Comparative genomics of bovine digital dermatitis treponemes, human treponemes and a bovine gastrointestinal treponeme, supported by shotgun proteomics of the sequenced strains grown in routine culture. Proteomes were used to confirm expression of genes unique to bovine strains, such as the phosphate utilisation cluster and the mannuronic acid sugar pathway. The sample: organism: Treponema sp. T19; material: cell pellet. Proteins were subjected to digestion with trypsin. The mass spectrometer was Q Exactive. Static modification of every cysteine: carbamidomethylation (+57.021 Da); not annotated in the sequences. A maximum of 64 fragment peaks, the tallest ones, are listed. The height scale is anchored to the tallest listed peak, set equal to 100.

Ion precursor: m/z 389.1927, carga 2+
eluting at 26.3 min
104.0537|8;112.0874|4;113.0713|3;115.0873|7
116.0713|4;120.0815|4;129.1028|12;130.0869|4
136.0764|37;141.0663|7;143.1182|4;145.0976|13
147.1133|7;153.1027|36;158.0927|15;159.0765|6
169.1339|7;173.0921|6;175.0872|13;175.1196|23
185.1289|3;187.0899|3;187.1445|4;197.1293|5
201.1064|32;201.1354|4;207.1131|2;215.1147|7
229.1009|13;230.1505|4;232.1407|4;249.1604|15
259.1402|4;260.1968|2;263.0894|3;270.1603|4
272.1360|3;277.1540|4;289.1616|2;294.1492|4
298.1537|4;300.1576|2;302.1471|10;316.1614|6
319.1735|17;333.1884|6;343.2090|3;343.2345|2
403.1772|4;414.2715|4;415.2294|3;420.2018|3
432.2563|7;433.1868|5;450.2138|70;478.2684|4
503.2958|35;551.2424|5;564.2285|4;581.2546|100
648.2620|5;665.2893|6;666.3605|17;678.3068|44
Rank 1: VPMMSGR (firm, 99%)
Mods: none
Theoretical neutral mass: 776.3673 Da
Error: +4.5 ppm
Matched intensity: 53%
Cleavages seen: 6 of 6
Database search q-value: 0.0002
Neutral mass: 776.371 Da
Residues the ladder does not order: none
Fragment assignments: y5 581.2546; y4 450.2138; y6 678.3068; int. PM-28 201.1064; y1 175.1196; y3 319.1735; y1-17 158.0927; int. PM 229.1009; y3-17 302.1471; immonium M 104.0537; a2 169.1339; y2-17 215.1147; b2 197.1293; y4-17 433.1868; immonium R-17 112.0874; y2 232.1407; y5-17 564.2285; int. MM 263.0894